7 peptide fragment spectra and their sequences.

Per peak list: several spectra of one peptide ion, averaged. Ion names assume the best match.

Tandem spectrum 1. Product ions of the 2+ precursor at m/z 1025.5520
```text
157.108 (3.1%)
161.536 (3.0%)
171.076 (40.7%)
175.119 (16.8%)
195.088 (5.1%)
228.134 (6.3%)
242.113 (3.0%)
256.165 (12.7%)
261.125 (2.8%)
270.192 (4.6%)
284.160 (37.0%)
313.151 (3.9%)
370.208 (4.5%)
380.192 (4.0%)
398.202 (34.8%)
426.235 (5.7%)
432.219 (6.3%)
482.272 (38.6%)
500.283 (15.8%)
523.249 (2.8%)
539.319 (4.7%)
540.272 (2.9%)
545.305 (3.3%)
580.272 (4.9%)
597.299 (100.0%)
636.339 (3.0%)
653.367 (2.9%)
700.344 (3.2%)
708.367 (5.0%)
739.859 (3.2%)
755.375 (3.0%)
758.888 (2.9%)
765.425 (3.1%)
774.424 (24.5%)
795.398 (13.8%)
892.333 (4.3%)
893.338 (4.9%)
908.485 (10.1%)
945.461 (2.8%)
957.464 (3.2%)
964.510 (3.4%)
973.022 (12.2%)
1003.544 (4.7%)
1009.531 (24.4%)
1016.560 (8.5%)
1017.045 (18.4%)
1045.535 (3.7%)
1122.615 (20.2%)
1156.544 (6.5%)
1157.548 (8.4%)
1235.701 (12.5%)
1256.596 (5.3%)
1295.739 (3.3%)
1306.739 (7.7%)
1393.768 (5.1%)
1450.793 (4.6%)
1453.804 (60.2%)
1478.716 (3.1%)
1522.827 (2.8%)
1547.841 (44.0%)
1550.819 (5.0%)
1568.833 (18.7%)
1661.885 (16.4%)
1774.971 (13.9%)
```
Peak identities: y1 = 175.12, y11 = 1295.74, y13 = 1453.80, y14 = 1568.83, b2 = 270.19, b4 = 482.27, b5 = 597.30, b7 = 755.38, b14 2+ = 758.89, y1-H2O = 157.11, y14-H2O = 1550.82, b5-NH3 = 580.27, b13-H2O 2+ = 700.34, prec-NH3 2+ = 1017.05
Sequences that fit:
1. RLPDN(+0.98)SAPYTSTIVFLVR (fairly high)
Monoisotopic mass: 2049.0895 Da
Intensity explained: 37%
Species: Escherichia coli
Order not shown by the fragments: R1-L2, P3-D4, S6-A7, P8-V14, F15-V17

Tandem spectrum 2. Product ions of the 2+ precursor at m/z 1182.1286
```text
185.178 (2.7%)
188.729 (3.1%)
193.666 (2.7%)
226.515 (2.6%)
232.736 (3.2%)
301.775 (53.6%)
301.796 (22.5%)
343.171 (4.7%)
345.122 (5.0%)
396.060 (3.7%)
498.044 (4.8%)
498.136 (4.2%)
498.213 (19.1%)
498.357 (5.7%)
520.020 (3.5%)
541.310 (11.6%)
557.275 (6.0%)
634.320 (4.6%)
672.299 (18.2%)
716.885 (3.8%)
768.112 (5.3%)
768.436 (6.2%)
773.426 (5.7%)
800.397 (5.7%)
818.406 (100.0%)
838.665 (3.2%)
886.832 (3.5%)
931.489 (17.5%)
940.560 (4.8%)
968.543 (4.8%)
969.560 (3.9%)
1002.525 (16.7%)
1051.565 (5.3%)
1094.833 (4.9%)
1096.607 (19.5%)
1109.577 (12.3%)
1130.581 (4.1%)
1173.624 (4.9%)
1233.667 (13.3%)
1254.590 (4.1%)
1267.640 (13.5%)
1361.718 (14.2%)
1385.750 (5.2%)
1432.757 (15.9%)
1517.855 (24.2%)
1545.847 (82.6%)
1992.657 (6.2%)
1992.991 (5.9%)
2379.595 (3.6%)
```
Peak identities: y5 = 634.32, y7 = 818.41, y8 = 931.49, y9 = 1002.53, y10 = 1130.58, y11 = 1267.64, b3 = 343.17, b5 = 541.31, b8 = 768.44, b10 = 968.54, b11 = 1096.61, b12 = 1233.67, b13 = 1361.72, b14 = 1432.76, b14 2+ = 716.89, b15 = 1545.85, b15 2+ = 773.43, b20 2+ = 1051.57, y7-H2O = 800.40, a10 = 940.56, a15 = 1517.86, prec-NH3 2+ = 1173.62, internal-PSC(+57.02) = 345.12, internal-PSC(+57.02)LV = 557.28, internal-PSC(+57.02)LVD = 672.30, b10 isotope = 969.56
Sequences that fit:
1. RGEVVGAVSIQHQALPSC(+57.02)LVDK (high)
Monoisotopic mass: 2362.2427 Da
Intensity explained: 69%
Species: Escherichia coli
Order not shown by the fragments: R1-E3, G6-V8, S9-I10, P16-S17, C18-V20, D21-K22

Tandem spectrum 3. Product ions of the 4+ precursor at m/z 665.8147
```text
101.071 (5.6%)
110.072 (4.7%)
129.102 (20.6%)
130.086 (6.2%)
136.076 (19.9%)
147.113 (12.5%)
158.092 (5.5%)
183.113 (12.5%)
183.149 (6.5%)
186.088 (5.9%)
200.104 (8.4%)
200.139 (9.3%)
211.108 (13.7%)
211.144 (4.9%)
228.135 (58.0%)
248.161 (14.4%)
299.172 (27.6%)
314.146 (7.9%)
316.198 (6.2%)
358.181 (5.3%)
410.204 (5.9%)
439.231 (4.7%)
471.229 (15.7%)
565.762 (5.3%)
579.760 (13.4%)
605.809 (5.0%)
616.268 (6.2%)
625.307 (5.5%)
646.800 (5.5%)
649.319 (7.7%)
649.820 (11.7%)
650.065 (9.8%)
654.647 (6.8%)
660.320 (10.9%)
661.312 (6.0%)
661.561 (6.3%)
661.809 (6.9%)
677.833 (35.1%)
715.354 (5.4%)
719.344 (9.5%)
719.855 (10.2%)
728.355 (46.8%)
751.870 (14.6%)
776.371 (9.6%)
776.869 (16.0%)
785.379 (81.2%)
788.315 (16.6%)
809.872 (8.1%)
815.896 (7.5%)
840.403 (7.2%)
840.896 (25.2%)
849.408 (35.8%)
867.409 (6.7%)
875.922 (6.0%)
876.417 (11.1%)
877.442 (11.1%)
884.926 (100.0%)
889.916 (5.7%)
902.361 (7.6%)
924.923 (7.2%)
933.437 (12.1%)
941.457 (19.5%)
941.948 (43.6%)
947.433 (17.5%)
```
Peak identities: y1 = 147.11, y6 = 715.35, y6 2+ = 358.18, y8 = 941.46, y8 2+ = 471.23, y11 2+ = 646.80, y13 2+ = 751.87, y15 2+ = 815.90, b5 = 616.27, b7 = 788.32, b8 = 902.36, b11 2+ = 579.76, b15 2+ = 809.87, y1-H2O = 129.10, y1-NH3 = 130.09, y2-H2O = 200.14, y8-CH4SO = 877.44, y8-CH4SO 2+ = 439.23, b14-H2O 2+ = 719.34, prec-CH4SO 4+ = 649.82, prec-H2O 4+ = 661.31, prec-NH3 4+ = 661.56, imm. Q = 101.07, imm. H = 110.07, imm. Y = 136.08, prec-CH4SO 4+ isotope = 650.07, prec-NH3 4+ isotope = 661.81, b14-H2O 2+ isotope = 719.86
Sequences that fit:
1. SEQRDGDNKGAPLSYTPEHM(+15.99)VNAK (fairly high)
Monoisotopic mass: 2659.2296 Da
Intensity explained: 29%
Order not shown by the fragments: S1-D5, G6-D7, G10-A11, P12-L13, S14-Y15, P17-E18, H19-A23

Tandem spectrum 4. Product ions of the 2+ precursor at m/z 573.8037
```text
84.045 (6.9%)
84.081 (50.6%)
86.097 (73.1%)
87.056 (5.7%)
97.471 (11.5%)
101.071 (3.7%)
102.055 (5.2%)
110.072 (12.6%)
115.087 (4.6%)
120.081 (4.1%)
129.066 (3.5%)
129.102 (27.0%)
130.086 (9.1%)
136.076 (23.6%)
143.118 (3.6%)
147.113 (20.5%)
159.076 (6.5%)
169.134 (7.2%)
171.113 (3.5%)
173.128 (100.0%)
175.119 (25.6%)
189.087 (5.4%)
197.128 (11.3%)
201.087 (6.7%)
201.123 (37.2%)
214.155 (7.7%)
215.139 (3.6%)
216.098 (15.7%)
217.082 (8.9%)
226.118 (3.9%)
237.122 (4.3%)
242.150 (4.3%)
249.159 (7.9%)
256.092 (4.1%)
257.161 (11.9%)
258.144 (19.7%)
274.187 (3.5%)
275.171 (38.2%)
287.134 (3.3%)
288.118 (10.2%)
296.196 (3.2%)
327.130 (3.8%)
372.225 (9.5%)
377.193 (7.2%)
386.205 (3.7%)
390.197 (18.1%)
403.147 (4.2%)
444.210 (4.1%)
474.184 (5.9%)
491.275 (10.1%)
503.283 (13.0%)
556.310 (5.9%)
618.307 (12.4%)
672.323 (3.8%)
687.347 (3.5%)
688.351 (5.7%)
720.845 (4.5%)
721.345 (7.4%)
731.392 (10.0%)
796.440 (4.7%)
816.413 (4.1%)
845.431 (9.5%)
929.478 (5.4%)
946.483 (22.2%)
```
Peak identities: y1 = 147.11, y2 = 275.17, y3 = 390.20, y4 = 503.28, y5 = 618.31, y6 = 731.39, y7 = 845.43, y8 = 946.48, b2 = 201.12, y1-H2O = 129.10, y1-NH3 = 130.09, y2-H2O = 257.16, y2-NH3 = 258.14, a2 = 173.13, internal-IT-H2O = 197.13, internal-IT = 215.14, internal-TN = 216.10, internal-TNID = 444.21, imm. Q-NH3 = 84.05, imm. K-NH3 = 84.08, imm. L/I = 86.10, imm. N = 87.06, imm. Q = 101.07
Sequences that fit:
1. SITNIDLN(+0.98)QK (high)
Monoisotopic mass: 1145.5928 Da
Intensity explained: 66%
Species: Escherichia coli
Order not shown by the fragments: S1-I2

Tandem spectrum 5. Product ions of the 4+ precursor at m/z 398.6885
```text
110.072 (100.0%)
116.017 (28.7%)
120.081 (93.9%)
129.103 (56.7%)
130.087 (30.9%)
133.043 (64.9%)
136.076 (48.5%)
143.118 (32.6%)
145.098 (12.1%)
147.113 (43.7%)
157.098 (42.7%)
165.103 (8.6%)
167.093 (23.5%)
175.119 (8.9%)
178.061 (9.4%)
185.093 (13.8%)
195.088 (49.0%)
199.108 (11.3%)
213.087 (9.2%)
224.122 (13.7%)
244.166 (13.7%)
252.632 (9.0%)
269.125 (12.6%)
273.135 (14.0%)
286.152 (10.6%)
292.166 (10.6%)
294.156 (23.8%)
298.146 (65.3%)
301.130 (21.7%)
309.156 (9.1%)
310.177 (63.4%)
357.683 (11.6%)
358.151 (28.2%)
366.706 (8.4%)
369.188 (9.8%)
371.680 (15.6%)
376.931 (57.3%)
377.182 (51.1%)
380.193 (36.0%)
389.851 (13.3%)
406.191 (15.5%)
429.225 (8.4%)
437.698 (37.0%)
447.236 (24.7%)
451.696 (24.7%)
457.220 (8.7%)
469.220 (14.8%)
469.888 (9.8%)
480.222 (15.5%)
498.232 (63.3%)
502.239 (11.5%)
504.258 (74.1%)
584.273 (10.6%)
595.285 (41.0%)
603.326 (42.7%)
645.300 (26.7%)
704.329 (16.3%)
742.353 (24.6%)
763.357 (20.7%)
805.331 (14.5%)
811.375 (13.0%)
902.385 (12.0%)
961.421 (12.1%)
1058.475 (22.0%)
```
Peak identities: y1 = 147.11, y2 = 310.18, y3 = 447.24, y3 2+ = 224.12, y4 = 504.26, y4 2+ = 252.63, y5 = 603.33, y6 = 763.36, y11 2+ = 704.33, y11 3+ = 469.89, y12 3+ = 502.24, y12 4+ = 376.93, b2 = 185.09, y1-H2O = 129.10, y1-NH3 = 130.09, y2-H2O = 292.17, y3-H2O = 429.23, b7-H2O = 811.38, b7-H2O 2+ = 406.19, a2 = 157.10, internal-VGH = 294.16, internal-GHY = 358.15, internal-RPD = 369.19, internal-VGHY = 457.22, internal-ERPD = 498.23, internal-PERPD = 595.29, internal-PERPDF = 742.35, imm. H = 110.07, imm. F = 120.08, imm. C(cam) = 133.04, imm. Y = 136.08, y12 4+ isotope = 377.18
Sequences that fit:
1. SPERPDFC(+57.02)VGHYK (high)
Monoisotopic mass: 1590.7249 Da
Intensity explained: 65%
Order not shown by the fragments: E3-F7

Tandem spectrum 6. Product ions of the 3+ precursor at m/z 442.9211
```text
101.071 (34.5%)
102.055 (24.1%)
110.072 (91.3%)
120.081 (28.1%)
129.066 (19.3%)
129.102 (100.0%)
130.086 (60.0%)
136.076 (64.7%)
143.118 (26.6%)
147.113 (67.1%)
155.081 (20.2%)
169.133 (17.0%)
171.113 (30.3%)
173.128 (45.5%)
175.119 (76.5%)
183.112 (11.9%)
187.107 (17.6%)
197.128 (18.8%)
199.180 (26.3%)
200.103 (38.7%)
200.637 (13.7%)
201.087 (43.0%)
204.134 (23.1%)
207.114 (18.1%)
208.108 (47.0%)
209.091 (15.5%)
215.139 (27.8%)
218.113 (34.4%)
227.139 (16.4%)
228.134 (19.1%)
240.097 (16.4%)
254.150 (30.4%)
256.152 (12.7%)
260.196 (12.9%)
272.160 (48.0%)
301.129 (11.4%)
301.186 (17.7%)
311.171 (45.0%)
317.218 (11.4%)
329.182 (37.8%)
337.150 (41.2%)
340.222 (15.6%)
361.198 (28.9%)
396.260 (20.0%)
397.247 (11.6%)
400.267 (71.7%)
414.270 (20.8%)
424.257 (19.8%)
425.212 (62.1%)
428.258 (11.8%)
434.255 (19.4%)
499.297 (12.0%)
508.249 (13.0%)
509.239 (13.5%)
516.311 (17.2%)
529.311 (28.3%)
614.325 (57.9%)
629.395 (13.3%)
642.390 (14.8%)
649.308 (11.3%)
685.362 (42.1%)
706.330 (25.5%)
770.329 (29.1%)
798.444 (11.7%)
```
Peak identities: y1 = 175.12, y3 = 400.27, y3 2+ = 200.64, y4 = 529.31, y5 = 642.39, b4 = 428.26, b5 = 499.30, b6 = 614.33, b7 = 685.36, b8 = 798.44, y4-H2O 2+ = 256.15, imm. E = 102.06
Sequences that fit:
1. RTLGADALEPKR (high)
Monoisotopic mass: 1325.7415 Da
Intensity explained: 20%
Species: Escherichia coli
Order not shown by the fragments: R1-G4, P10-K11

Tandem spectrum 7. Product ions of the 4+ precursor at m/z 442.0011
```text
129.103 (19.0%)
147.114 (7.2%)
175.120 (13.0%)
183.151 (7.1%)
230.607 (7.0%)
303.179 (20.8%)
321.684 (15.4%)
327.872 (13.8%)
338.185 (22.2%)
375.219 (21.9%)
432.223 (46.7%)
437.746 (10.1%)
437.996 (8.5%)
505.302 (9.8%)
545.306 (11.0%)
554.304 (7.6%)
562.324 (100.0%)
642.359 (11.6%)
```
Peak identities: y1 = 175.12, y2 = 303.18, y3 = 432.22, y4 = 545.31, y5 = 642.36, y5 2+ = 321.68, b9 2+ = 505.30, b10 2+ = 562.32, b10 3+ = 375.22, prec-NH3 4+ = 437.75, prec-NH3 4+ isotope = 438.00
Sequences that fit:
1. RLKGDSRPVNPLEQR (fairly high)
Monoisotopic mass: 1763.9755 Da
Intensity explained: 76%
Species: Escherichia coli
Order not shown by the fragments: R1-V9

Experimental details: The sample comes from Escherichia coli. The technique used to fragment the peptides was HCD.